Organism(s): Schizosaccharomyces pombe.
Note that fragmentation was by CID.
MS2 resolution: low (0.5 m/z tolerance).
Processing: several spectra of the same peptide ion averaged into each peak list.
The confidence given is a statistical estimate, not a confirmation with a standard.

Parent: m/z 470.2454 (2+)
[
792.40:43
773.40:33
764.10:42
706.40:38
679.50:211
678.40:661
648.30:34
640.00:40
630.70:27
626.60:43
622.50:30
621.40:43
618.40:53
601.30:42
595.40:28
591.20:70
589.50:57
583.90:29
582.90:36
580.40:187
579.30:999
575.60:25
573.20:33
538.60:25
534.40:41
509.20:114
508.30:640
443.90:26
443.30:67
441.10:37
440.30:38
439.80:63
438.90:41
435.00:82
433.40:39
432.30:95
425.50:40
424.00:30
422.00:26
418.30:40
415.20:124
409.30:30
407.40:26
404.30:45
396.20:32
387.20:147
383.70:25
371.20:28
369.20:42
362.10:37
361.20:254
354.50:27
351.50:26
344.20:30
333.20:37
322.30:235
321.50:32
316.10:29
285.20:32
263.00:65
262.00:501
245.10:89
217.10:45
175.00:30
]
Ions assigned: y2 (322.30), y3 (508.30), y4 (579.30), y5 (678.40), y6 (792.40), b2 (262.00), b3 (361.20), b4 (432.30), b5 (618.40), b2-NH3 (245.10), b3-NH3 (344.20), b4-NH3 (415.20), b5-NH3 (601.30), a3 (333.20), a4 (404.30), b3 iso1 (362.10), y3 iso1 (509.20), y4 iso1 (580.40), y5 iso1 (679.50)
Peptide candidates:
1. FNVAWFR 99%
Monoisotopic mass: 938.4763 Da
Protein: Ubiquitin-activating enzyme E1-like (uba2, O42939)
Position in protein: 109-115
Protein's organism: Schizosaccharomyces pombe
Order not fixed by the main ion series: F6-R7